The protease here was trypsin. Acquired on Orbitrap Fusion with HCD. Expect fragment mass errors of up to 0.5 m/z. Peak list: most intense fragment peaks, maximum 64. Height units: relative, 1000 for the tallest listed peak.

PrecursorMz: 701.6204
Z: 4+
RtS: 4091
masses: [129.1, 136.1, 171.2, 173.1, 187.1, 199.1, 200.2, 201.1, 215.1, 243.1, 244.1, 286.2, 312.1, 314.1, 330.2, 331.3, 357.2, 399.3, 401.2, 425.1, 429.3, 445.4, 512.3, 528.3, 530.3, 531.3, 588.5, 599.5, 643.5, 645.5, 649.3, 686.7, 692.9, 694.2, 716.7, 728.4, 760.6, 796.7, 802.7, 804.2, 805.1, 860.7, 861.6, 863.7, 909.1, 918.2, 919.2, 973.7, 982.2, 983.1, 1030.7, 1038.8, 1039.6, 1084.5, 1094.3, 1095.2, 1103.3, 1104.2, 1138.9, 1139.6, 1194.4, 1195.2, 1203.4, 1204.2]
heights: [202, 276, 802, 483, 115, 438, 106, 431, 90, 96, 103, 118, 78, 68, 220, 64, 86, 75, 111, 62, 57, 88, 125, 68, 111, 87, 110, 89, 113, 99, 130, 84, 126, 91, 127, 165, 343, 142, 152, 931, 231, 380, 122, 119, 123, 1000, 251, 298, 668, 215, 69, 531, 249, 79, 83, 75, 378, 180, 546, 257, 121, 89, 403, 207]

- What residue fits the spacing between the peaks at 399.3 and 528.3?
  Gap 129.0: glutamate (E), residue mass 129.0.

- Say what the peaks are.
  445.4 is y4; 645.5 is y6; 588.5 is y11^2; 760.6 is y14^2; 804.2 is y15^2; 860.7 is y16^2; 918.2 is y17^2; 982.2 is y18^2; 1038.8 is y19^2; 692.9 is y19^3; 1103.3 is y20^2; 1138.9 is y21^2; 1203.4 is y22^2; 802.7 is y22^3; 199.1 is b2; 286.2 is b3; 399.3 is b4; 528.3 is b5; 728.4 is b7; 1084.5 is b10; 129.1 is y1-H2O; 357.2 is y3-NH3; 909.1 is y17-H2O^2; 1094.3 is y20-H2O^2; 171.2 is a2; 599.5 is b6 or b11^2; 686.7 is b13^2 or y19-H2O^3; 716.7 is y7 or y13^2

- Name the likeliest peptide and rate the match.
  #1 VVSLEAELQDISSQESKDEASLAKVK | 0.99

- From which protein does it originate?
  Unconventional myosin-XVIIIa (Myo18a, Q9JMH9), residues 1512 to 1537.

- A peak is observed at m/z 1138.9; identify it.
  At m/z 1138.9 the ion is y21^2, which denotes the last 21 residues (AELQDISSQESKDEASLAKVK), charge 2+.

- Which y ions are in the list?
  y4, y6, y11, y14, y15, y16, y17, y18, y19, y20, y21 and y22.

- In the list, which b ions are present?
  b2, b3, b4, b5, b7 and b10.